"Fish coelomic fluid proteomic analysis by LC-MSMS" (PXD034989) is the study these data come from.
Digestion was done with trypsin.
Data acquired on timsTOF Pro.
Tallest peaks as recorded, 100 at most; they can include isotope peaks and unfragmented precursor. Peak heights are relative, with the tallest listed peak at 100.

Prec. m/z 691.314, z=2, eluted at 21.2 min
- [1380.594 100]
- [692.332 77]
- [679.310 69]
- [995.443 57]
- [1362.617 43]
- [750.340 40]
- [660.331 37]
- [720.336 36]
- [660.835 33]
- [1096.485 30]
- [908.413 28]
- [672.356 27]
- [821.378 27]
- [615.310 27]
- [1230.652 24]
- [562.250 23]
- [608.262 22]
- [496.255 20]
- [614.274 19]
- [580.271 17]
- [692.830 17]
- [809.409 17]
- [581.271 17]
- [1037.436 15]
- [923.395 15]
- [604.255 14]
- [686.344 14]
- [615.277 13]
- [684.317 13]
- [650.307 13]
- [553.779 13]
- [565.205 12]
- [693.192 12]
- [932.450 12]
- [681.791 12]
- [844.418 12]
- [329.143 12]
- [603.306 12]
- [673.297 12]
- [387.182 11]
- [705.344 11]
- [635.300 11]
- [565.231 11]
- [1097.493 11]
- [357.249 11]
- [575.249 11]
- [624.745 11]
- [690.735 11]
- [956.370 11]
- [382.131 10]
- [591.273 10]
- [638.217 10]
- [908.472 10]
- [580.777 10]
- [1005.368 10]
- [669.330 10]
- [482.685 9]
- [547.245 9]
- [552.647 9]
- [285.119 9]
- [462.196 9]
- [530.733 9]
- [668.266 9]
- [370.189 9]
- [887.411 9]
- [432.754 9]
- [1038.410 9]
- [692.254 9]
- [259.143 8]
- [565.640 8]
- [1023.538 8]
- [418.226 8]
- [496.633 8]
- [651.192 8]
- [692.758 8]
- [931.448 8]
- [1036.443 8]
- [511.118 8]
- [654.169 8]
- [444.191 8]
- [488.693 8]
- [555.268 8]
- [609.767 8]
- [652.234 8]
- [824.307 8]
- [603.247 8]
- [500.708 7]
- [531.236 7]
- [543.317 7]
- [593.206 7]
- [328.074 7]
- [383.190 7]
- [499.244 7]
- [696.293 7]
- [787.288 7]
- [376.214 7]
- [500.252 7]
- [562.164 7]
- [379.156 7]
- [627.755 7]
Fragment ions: 608.262 y5, 679.310 y6 +A, 750.340 y7 +A, 821.378 y8 +A, 908.413 y9 +S, 995.443 y10 +S, 1096.485 y11 +T, 387.182 b4, 462.196 y4-NH3, 615.310 y6-CH4SO, 686.344 y7-CH4SO, 931.448 y10-CH4SO, 614.274 b7-H2O, 615.277 b7-H2O iso1, 1097.493 y11 iso1
Potential peptides:
* DAVTSSAAAEAM[Oxidation]NK [99%]
Molecular formula: C54H92N16O24S
Calculated mass: 1380.6191 Da
Bonds covered: 7 of 13
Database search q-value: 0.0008
Precursor neutral mass: 1380.613 Da